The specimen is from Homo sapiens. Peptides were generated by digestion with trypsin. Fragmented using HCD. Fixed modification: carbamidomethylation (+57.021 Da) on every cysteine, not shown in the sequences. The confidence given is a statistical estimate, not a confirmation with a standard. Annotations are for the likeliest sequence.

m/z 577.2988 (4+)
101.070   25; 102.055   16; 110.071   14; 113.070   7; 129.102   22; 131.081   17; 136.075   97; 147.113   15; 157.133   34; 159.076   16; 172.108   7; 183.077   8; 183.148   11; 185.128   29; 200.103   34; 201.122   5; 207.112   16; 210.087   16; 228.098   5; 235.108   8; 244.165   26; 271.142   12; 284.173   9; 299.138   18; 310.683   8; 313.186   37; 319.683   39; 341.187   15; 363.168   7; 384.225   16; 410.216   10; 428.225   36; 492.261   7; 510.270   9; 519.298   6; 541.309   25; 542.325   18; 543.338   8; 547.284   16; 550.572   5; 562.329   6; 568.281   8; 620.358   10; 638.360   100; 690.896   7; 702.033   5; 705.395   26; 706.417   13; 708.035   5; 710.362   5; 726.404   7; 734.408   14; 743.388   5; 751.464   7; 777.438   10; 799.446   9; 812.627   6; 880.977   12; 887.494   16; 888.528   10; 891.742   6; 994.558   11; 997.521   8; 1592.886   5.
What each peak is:
  147.113 y1 +K
  284.173 y2 +H
  341.187 y3 +G
  428.225 y4 +S
  541.309 y5 +I
  638.360 y6 +P
  319.683 y6²⁺
  690.896 y12²⁺
  734.408 y13²⁺ +S
  997.521 y17²⁺
  708.035 y18³⁺ +Q
  185.128 b2 +LA
  313.186 b3 +Q
  384.225 b4 +A
  547.284 b5 +Y
  710.362 b6 +Y
  129.102 y1-H2O
  410.216 y4-H2O
  620.358 y6-H2O
  310.683 y6-H2O²⁺
  157.133 a2
  172.108 int AQ-CO
  200.103 int AQ
  201.122 int IS
  207.112 int AY-CO
  235.108 int AY
  271.142 int AQA
  363.168 int QAY
  101.070 immonium Q
  102.055 immonium E
  110.071 immonium H
  136.075 immonium Y
Peptide matches:
1. LAQAYYESTRKEN[Deamidated]LPISGHK | 98%
Calculated mass: 2305.1703 Da
Intensity explained: 67%
Precursor neutral mass: 2305.166 Da
Residues the ladder does not order: L1-A2, T9-L14